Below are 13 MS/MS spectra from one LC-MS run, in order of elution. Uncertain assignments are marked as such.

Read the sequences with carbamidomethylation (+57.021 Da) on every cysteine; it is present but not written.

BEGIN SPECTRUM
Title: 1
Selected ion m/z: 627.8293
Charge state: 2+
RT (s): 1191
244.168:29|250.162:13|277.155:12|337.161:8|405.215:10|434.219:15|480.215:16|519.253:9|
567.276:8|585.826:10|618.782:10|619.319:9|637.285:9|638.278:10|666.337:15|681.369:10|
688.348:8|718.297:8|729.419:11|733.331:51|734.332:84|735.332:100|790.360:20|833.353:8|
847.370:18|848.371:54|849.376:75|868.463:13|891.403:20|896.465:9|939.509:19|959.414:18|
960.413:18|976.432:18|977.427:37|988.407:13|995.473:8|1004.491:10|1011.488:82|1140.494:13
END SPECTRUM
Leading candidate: RYIFTSQDPK (0.90)
Formula: C57H87N15O17; Theoretical neutral mass: 1253.6404 Da; Mass error: +2.9 ppm; Intensity explained: 17%; Bond coverage: 3 of 9
Interpreted peaks: 244.168 y2+, 681.369 b5+, 896.465 b7+, 1011.488 b8+, 868.463 a7+, 619.319 p-NH3++

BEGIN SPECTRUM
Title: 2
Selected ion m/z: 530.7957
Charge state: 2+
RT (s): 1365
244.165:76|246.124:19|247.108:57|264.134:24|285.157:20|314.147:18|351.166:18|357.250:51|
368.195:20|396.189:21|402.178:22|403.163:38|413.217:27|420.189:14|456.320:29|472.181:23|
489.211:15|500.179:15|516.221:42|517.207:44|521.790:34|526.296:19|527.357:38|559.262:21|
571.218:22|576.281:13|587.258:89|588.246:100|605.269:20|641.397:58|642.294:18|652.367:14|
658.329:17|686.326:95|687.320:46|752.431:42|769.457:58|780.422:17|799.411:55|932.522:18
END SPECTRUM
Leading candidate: QYQNAVLPK (0.99)
Formula: C48H77N13O14; Theoretical neutral mass: 1059.5713 Da; Mass error: +5.2 ppm; Intensity explained: 73%; Bond coverage: 7 of 8; From protein: DUF4291 domain-containing protein (EDS130_LOCUS19200, A0A814N152); Protein positions: 190-198
Interpreted peaks: 244.165 y2+, 357.250 y3+, 456.320 y4+, 527.357 y5+, 641.397 y6+, 769.457 y7+, 932.522 y8+, 420.189 b3+, 605.269 b5+, 752.431 y7-NH3+, 402.178 b3-H2O+, 403.163 b3-NH3+, 516.221 b4-H2O+, 517.207 b4-NH3+, 587.258 b5-H2O+, 588.246 b5-NH3+, 686.326 b6-H2O+, 799.411 b7-H2O+, 264.134 a2+, 521.790 p-H2O++, 285.157 NAV internal, 314.147 QNA internal, 413.217 QNAV internal

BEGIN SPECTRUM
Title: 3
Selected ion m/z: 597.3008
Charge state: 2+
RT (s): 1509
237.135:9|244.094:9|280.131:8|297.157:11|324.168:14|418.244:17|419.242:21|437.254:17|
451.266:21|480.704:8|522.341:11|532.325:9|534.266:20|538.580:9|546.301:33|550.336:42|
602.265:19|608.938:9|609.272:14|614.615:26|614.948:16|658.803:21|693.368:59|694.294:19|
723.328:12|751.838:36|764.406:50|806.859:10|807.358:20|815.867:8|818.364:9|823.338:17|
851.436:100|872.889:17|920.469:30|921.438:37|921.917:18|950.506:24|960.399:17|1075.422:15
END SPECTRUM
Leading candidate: ENVSAFQTAAR (0.99)
Formula: C50H80N16O18; Theoretical neutral mass: 1192.5836 Da; Mass error: +2.8 ppm; Intensity explained: 34%; Bond coverage: 6 of 10
Interpreted peaks: 418.244 y4+, 546.301 y5+, 693.368 y6+, 764.406 y7+, 851.436 y8+, 950.506 y9+, 244.094 b2+

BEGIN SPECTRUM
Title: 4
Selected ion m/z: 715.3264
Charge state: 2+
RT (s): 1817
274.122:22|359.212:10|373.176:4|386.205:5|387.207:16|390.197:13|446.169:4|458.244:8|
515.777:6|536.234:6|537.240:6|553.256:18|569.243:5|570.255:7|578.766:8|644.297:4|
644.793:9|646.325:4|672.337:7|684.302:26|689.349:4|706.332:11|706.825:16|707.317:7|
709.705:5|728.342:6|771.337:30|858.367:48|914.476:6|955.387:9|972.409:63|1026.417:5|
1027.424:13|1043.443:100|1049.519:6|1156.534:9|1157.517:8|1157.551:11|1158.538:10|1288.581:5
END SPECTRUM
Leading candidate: AAMIANSSMYNEK (0.99)
Formula: C59H96N16O21S2; Theoretical neutral mass: 1428.6377 Da; Mass error: +0.4 ppm; Intensity explained: 79%; Bond coverage: 9 of 12
Interpreted peaks: 390.197 y3+, 553.256 y4+, 684.302 y5+, 771.337 y6+, 858.367 y7+, 972.409 y8+, 1043.443 y9+, 1156.534 y10+, 578.766 y10++, 644.297 y11++, 274.122 b3+, 387.207 b4+, 458.244 b5+, 373.176 y3-NH3+, 536.234 y4-NH3+, 955.387 y8-NH3+, 1026.417 y9-NH3+, 570.255 y10-NH3++, 728.342 b8-H2O+, 359.212 a4+, 706.332 p-H2O++, 706.825 p-NH3++, 386.205 IANS internal

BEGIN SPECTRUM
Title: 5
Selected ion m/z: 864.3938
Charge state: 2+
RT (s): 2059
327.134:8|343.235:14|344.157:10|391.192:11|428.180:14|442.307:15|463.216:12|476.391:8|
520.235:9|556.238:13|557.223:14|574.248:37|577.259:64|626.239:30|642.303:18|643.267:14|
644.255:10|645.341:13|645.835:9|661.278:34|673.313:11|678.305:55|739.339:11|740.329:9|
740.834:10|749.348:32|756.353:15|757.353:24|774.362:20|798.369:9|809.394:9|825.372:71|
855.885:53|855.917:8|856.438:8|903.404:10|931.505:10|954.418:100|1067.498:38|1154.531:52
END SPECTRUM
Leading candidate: TETNQSIEFTGETDR (0.99)
Formula: C70H110N20O31; Theoretical neutral mass: 1726.7646 Da; Mass error: +4.9 ppm; Intensity explained: 69%; Bond coverage: 9 of 14
Interpreted peaks: 391.192 y3+, 520.235 y4+, 577.259 y5+, 678.305 y6+, 825.372 y7+, 954.418 y8+, 1067.498 y9+, 1154.531 y10+, 749.348 y13++, 574.248 b5+, 661.278 b6+, 774.362 b7+, 903.404 b8+, 740.834 y13-NH3++, 428.180 b4-H2O+, 556.238 b5-H2O+, 557.223 b5-NH3+, 643.267 b6-H2O+, 644.255 b6-NH3+, 756.353 b7-H2O+, 344.157 TNQ internal

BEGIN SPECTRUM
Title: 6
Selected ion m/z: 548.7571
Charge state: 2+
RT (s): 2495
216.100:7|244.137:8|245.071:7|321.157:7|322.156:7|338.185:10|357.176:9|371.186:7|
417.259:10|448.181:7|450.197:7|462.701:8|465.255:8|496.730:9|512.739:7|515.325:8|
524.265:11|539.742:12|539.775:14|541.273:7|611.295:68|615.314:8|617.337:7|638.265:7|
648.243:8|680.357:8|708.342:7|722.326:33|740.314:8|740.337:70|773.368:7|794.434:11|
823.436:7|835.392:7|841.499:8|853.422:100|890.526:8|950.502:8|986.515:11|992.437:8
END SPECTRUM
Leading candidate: NELESWYR (0.99)
Formula: C49H69N13O16; Theoretical neutral mass: 1095.4985 Da; Mass error: +1.0 ppm; Intensity explained: 58%; Bond coverage: 5 of 7
Interpreted peaks: 338.185 y2+, 524.265 y3+, 611.295 y4+, 740.337 y5+, 853.422 y6+, 357.176 b3+, 321.157 y2-NH3+, 722.326 y5-H2O+, 216.100 a2+, 539.742 p-H2O++

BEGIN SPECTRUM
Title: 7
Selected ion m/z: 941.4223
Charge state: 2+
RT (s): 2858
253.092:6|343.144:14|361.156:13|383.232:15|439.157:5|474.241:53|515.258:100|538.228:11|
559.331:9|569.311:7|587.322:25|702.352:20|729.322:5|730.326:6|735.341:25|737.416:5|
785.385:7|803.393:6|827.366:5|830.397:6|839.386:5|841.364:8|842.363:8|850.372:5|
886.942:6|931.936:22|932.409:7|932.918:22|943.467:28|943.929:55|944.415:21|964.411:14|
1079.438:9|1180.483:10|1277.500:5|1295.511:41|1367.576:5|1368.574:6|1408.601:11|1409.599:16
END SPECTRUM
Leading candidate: ISCLVDTDQDGYPDQR (0.90)
Formula: C77H120N22O31S; Theoretical neutral mass: 1880.8211 Da; Mass error: +4.8 ppm; Intensity explained: 46%; Bond coverage: 6 of 15
Interpreted peaks: 515.258 y4+, 735.341 y6+, 850.372 y7+, 1408.601 y12+, 841.364 y14++, 361.156 b3+, 474.241 b4+, 1367.576 b12+, 538.228 y9-H2O++, 343.144 b3-H2O+, 932.409 p-H2O++, 932.918 p-NH3++, 1368.574 b12+ isotope, 1409.599 y12+ isotope

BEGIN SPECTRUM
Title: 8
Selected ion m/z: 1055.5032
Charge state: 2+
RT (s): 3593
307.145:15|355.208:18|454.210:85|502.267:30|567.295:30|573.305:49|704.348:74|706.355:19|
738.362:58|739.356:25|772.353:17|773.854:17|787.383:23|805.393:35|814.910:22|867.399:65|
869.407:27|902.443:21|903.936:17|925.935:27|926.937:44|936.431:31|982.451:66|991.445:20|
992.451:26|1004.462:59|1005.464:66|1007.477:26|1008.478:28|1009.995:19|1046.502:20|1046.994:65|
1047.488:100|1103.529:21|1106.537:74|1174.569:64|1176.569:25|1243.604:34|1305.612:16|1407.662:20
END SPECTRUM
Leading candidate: KMLEAMTMAVHEGNIFCK (0.99)
Formula: C90H148N24O26S4; Theoretical neutral mass: 2108.9879 Da; Mass error: +1.8 ppm; Intensity explained: 83%; Bond coverage: 16 of 17
Interpreted peaks: 307.145 y2+, 454.210 y3+, 567.295 y4+, 738.362 y6+, 867.399 y7+, 1004.462 y8+, 1103.529 y9+, 1174.569 y10+, 1305.612 y11+, 869.407 y15++, 925.935 y16++, 991.445 y17++, 502.267 b4+, 573.305 b5+, 704.348 b6+, 805.393 b7+, 936.431 b8+, 1007.477 b9+, 1106.537 b10+, 1243.604 b11+, 772.353 b14++, 902.443 b16++, 982.451 b17++, 787.383 b7-H2O+, 1046.502 p-H2O++, 1046.994 p-NH3++, 1005.464 y8+ isotope, 1008.478 b9+ isotope, 1047.488 p-NH3++ isotope

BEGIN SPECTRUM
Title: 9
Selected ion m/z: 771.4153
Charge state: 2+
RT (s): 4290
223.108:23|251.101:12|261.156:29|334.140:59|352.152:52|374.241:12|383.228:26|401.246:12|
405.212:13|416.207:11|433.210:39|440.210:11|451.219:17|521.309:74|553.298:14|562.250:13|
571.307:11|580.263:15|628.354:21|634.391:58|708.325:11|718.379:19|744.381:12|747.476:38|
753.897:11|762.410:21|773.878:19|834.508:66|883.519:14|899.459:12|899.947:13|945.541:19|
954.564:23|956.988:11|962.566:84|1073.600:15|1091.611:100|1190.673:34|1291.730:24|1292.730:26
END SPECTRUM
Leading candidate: SYTVEQSLLFLNK (0.99)
Formula: C71H112N16O22; Theoretical neutral mass: 1540.8137 Da; Mass error: +1.5 ppm; Intensity explained: 77%; Bond coverage: 10 of 12
Interpreted peaks: 261.156 y2+, 374.241 y3+, 521.309 y4+, 634.391 y5+, 747.476 y6+, 834.508 y7+, 962.566 y8+, 1091.611 y9+, 1190.673 y10+, 1291.730 y11+, 251.101 b2+, 352.152 b3+, 451.219 b4+, 580.263 b5+, 708.325 b6+, 945.541 y8-NH3+, 1073.600 y9-H2O+, 334.140 b3-H2O+, 433.210 b4-H2O+, 562.250 b5-H2O+, 223.108 a2+, 762.410 p-H2O++, 1292.730 y11+ isotope

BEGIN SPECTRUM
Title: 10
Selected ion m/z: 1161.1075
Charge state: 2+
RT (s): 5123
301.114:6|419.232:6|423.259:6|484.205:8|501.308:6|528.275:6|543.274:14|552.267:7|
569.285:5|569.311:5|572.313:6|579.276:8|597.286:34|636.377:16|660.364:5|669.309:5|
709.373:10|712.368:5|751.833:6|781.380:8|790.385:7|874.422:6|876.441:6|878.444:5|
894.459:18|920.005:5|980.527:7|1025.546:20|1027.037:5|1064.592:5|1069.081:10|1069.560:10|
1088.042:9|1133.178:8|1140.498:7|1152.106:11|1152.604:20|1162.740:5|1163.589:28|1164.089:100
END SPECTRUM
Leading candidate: SPSPDLPSIISYSNNIGGVYLK (0.90)
Formula: C105H165N25O34; Theoretical neutral mass: 2320.1951 Da; Mass error: +2.3 ppm; Intensity explained: 37%; Bond coverage: 9 of 21
Interpreted peaks: 423.259 y3+, 636.377 y6+, 1064.592 y10+, 1025.546 y19++, 1069.081 y20++, 484.205 b5+, 597.286 b6+, 781.380 b8+, 894.459 b9+, 579.276 b6-H2O+, 876.441 b9-H2O+, 1152.106 p-H2O++, 1152.604 p-NH3++

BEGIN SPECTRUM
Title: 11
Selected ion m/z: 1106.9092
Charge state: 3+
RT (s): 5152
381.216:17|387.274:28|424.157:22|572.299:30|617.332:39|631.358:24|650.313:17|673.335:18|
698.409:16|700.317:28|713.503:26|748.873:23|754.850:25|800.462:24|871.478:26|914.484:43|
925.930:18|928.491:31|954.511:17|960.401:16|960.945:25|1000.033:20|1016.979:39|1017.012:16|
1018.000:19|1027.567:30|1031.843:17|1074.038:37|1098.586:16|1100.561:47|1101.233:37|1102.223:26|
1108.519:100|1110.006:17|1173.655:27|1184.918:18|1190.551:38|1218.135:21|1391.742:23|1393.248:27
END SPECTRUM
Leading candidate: [+42.0106]-AYM[+15.9949]LPHLHNGWQVDQAILSEEDKVVVIR (0.90)
Formula: C149H232N40O44S; Theoretical neutral mass: 3317.6867 Da; Mass error: +5.7 ppm; Intensity explained: 30%; Bond coverage: 7 of 27
Interpreted peaks: 387.274 y3+, 713.503 y6+, 1173.655 y10+, 1218.135 y21++, 1391.742 y24++, 424.157 b3+, 1016.979 b17++, 1108.519 b19-NH3++, 1101.233 p-NH3+++

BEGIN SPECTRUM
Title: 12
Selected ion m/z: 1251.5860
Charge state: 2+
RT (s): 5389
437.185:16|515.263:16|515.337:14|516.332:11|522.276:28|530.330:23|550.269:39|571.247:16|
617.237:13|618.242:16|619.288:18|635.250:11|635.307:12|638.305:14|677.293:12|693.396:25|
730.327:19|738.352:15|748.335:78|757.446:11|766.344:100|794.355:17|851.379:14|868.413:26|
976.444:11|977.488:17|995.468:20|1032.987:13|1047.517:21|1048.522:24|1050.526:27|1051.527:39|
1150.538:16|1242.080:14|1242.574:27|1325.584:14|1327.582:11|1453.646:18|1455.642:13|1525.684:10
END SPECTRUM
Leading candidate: MASFLSEPLAQCDPEM[+15.9949]YELVR (0.90)
Formula: C108H168N26O36S3; Theoretical neutral mass: 2501.1277 Da; Mass error: +11.9 ppm; Intensity explained: 45%; Bond coverage: 5 of 20
Interpreted peaks: 1150.538 y19++, 437.185 b4+, 550.269 b5+, 766.344 b7+, 1047.517 b10+, 619.288 b6-H2O+, 748.335 b7-H2O+, 522.276 a5+, 738.352 a7+, 1242.574 p-H2O++, 1048.522 b10+ isotope

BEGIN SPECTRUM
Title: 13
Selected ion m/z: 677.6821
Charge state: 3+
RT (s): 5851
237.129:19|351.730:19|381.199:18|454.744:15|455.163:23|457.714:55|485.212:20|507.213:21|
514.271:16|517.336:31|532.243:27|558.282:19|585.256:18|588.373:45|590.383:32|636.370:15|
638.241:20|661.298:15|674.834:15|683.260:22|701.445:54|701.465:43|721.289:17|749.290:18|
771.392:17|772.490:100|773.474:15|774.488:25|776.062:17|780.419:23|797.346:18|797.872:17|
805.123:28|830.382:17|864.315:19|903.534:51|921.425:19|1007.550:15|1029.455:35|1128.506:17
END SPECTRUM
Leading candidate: NGNGELDITDVMALAAIVSK (0.80); alternatively NGNGELDLTDVMALAAIVSK (0.10)
Interpreted peaks (first sequence): 517.336 y5+, 588.373 y6+, 701.465 y7+, 772.490 y8+, 903.534 y9+, 585.256 b6+, 1029.455 b10+, 1128.506 b11+, 683.260 b7-NH3+

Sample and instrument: The biological material was derived from Adineta vaga. Peptides were generated by digestion with trypsin. Acquisition instrument: timsTOF Pro.